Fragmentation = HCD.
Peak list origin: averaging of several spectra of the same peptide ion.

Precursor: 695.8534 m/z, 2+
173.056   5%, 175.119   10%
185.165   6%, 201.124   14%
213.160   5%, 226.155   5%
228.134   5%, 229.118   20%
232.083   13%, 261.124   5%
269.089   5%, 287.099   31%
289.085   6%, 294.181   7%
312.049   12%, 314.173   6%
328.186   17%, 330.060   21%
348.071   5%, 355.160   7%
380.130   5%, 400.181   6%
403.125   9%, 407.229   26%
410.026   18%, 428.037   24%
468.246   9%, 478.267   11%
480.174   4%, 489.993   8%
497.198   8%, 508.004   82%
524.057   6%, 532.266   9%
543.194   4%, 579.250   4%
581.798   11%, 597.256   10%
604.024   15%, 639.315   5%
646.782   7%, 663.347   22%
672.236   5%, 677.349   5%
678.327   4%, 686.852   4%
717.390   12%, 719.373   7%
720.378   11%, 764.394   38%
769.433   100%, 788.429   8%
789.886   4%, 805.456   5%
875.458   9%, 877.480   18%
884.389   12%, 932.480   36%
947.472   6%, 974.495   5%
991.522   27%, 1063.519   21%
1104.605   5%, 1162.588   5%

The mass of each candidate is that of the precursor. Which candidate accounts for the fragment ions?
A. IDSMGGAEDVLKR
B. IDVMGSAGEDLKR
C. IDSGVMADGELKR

B: IDVMGSAGEDLKR. Matched ions (b and y): 5 for A, 12 for B and 7 for C.

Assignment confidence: near certain, 99%
Annotation: y1 175.119, a2 201.124, b2 229.118, b3 328.186, y10²⁺ 532.266, y11²⁺ 581.798, y12²⁺ 639.315, precursor-H2O²⁺ 686.852, y6 717.390, y7 788.429, y8 875.458, y9 932.480, y10 1063.519, y11 1162.588